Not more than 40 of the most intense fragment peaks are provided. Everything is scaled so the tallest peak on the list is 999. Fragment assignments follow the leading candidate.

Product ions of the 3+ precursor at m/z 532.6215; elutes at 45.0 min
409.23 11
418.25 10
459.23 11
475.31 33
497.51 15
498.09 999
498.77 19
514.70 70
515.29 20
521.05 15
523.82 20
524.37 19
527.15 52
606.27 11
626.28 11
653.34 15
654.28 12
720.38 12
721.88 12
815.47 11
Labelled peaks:
475.31 → b2 +[TMTpro]-GL
Peptide call: [TMTpro]-GLPGGEQGHNLGR [0.70]
Neutral mass: 1594.843 Da

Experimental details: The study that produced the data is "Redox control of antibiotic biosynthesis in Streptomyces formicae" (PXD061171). The sample material stems from Streptomyces formicae. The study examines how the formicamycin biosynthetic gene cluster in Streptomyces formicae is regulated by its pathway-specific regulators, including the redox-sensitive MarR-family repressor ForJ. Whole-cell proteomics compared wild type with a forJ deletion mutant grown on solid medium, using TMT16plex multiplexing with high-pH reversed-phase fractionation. The protein sample was treated with trypsin for digestion. Setup: Orbitrap Eclipse, CID. Low-resolution MS/MS; allow 0.5 m/z on fragment masses.